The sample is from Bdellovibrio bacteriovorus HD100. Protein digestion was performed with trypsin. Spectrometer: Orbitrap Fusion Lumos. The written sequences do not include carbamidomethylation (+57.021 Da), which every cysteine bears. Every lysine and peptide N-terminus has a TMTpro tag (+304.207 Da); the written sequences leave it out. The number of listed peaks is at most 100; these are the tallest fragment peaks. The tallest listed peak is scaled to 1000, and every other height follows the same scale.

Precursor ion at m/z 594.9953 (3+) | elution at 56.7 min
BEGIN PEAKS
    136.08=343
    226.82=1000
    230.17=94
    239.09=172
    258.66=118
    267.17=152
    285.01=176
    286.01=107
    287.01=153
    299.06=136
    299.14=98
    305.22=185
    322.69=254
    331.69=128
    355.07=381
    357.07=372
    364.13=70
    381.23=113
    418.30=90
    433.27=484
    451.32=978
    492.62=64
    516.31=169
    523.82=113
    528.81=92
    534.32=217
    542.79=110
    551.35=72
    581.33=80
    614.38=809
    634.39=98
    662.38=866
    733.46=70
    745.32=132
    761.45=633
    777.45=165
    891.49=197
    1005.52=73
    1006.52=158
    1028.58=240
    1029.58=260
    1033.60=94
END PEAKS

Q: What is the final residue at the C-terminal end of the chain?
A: K, lysine.

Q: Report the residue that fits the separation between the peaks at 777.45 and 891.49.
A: With a residue mass of 114.04, asparagine (N) matches the gap of 114.04.

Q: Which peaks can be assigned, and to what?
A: 451.32 is y1, 662.38 is b3, 614.38 is y2, 761.45 is b4, 433.27 is b1, 136.08 is imm. Y, 534.32 is b2, 891.49 is y4, 305.22 is cleaved tag, 516.31 is b2-H2O, 777.45 is y3, 1006.52 is b6, 634.39 is a3

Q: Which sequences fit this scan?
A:
1. QTQVMNYYK (confidence 0.99)

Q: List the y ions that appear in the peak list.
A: y1, y2, y3 and y4.